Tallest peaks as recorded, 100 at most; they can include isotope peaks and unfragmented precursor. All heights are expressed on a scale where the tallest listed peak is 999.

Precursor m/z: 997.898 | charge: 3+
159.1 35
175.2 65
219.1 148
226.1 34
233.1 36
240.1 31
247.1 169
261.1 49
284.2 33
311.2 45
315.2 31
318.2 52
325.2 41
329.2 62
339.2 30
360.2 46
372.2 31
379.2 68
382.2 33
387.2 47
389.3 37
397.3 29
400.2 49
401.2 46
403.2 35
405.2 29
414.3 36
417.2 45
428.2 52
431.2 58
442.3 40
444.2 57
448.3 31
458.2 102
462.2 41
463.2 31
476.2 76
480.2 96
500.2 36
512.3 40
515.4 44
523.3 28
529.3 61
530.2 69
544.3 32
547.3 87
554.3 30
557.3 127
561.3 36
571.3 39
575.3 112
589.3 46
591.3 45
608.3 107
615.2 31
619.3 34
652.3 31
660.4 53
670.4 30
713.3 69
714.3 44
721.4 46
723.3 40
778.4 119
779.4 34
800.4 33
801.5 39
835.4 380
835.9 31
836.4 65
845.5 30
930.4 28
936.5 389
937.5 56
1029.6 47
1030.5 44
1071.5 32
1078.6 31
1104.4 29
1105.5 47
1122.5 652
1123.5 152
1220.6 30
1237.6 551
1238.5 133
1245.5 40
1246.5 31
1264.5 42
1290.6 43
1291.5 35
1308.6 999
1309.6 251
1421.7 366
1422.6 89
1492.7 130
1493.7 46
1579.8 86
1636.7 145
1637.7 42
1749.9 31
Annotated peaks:
- 175.2: y1
- 458.2: y8²⁺
- 1029.6: y10
- 608.3: y11²⁺
- 325.2: b3
- 670.4: y6-NH3
- 159.1: imm(W)
Candidate peptides:
1. NPIIGVVHLQPLPTSPLWGGDLQAIISR (toss-up)

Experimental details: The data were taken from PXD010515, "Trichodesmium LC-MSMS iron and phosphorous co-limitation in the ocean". Sample: Trichodesmium erythraeum IMS101. The sample: strain: IMS101. Proteolytic enzyme: trypsin. Run on Orbitrap Fusion. Expect fragment mass errors of up to 0.5 m/z.